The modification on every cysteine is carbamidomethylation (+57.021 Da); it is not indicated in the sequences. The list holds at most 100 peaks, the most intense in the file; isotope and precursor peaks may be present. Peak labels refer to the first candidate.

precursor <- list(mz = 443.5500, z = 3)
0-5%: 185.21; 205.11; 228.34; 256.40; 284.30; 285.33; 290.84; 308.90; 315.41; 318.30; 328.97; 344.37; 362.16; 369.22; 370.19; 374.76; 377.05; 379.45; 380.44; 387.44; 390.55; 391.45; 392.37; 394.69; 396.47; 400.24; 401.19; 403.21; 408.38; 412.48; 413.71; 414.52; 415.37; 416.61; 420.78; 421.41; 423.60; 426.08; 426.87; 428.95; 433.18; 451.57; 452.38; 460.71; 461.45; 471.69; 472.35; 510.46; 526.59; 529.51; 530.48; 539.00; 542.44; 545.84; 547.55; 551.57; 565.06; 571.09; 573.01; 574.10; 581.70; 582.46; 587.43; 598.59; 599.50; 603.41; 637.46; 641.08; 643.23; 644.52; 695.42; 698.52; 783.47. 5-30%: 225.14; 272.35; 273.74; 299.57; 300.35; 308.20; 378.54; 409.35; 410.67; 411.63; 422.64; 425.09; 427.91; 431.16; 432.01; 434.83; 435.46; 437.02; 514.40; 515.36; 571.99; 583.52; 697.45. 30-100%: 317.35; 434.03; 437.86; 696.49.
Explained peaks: {"185.21": "y1+", "272.35": "y2+", "409.35": "y3+", "317.35": "y5++", "583.52": "y10++", "387.44": "b3+", "696.49": "b6+", "437.86": "p-H2O+++", "697.45": "b6+ iso1"}
Putative IDs:
1) YGR(+10.01)PPDSHHSR(+10.01) - secure, 99%
Mods: a heavy SILAC label on R3 and a heavy SILAC label on R11; Molecular formula: C43[13C]12H81N13[15N]8O17; Bond coverage: 6 of 10; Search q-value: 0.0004; From protein: Serine/arginine-rich splicing factor 2 (SRSF2, Q01130); Location: 92-102; Taxon: Homo sapiens

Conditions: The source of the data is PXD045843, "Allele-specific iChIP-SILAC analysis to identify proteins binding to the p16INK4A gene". Biological source: Homo sapiens. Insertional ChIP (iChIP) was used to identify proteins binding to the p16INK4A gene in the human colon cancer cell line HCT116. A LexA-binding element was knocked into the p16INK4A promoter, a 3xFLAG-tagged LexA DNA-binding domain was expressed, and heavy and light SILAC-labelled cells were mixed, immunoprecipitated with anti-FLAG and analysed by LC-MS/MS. Conditions of this sample: strain: HCT116; material: cells; treatment: anti-FLAG immunoprecipitation (iChIP of p16INK4A locus). Peptides were produced with trypsin as the protease. For these measurements the instrument was LTQ Orbitrap Velos and fragmentation was done by CID. MS2 resolution: low (0.5 m/z tolerance).